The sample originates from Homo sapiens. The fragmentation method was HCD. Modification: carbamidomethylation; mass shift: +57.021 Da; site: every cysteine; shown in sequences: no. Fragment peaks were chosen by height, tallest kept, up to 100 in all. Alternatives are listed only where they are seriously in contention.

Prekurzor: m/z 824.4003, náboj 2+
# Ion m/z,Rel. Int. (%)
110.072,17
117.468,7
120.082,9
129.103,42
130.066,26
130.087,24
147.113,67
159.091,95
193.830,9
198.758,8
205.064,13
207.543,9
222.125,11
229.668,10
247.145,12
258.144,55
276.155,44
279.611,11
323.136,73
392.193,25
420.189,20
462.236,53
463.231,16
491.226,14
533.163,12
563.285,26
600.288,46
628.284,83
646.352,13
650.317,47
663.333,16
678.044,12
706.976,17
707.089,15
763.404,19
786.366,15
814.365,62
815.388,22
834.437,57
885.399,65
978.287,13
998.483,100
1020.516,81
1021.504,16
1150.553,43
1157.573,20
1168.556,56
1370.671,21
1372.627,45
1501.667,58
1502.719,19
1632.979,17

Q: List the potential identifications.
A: [Gln->pyro-Glu]-QPNPAHWALSTWEK (high)

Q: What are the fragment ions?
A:
998.483	b9+
159.091	imm. W
628.284	b6+
1020.516	y8+
323.136	b3+
147.113	y1+
885.399	b8+
814.365	b7+
1501.667	b13+
834.437	y7+
1168.556	b11-H2O+
258.144	y2-H2O+
462.236	y3+
650.317	y5+
600.288	a6+
1372.627	b12+
276.155	y2+
129.103	y1-H2O+
563.285	y4+
392.193	a4+
130.087	y1-NH3+
815.388	parent-H2O++
1157.573	y9+
420.189	b4+
763.404	y6+
110.072	imm. H
463.231	a5+
663.333	y11++
786.366	a7+
491.226	b5+